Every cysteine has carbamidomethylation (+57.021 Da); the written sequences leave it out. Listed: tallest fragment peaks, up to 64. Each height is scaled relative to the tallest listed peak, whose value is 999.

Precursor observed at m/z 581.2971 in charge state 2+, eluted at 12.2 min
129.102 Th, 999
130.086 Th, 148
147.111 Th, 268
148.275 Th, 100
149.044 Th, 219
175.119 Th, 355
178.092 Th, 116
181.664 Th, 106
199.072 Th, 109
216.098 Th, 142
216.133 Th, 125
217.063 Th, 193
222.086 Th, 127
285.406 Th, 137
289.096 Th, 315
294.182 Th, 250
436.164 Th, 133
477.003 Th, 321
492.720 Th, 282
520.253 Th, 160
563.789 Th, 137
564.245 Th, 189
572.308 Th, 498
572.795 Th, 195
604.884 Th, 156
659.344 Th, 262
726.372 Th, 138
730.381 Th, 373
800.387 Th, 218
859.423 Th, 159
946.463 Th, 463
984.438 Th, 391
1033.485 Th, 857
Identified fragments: y1 175.12 | b2 216.13 | y5 572.31 | y6 659.34 | y7 730.38 | b9 859.42 | y9 946.46 | y10 1033.49
Candidate sequences:
- KSSEASPTAQR (very high, 99%)
Mods: none; Calculated mass: 1160.5786 Da; Mass error: +0.9 ppm; Intensity explained: 36%; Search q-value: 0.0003; Protein: BRCA1-associated protein (BRAP, Q7Z569); Observed mass: 1160.580 Da

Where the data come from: The sample is from Homo sapiens. The study asks which human proteins physically associate with Amuc_2172, a GCN5-related acetyltransferase from Akkermansia muciniphila that acts as a histone lactylation transferase. HEK293T cells expressing Flag-tagged Amuc_2172 or a control vector were subjected to anti-Flag immunoprecipitation, and the co-purified proteins were identified by LC-MS/MS. The sample: strain: HEK293T; material: cells; genotype: overexpression of Flag-tagged Amuc_2172; treatment: bait: Flag-Amuc_2172; extract: anti-Flag immunoprecipitation. The peptides come from proteins digested with trypsin. Recorded with HCD fragmentation (instrument: Orbitrap Fusion Lumos).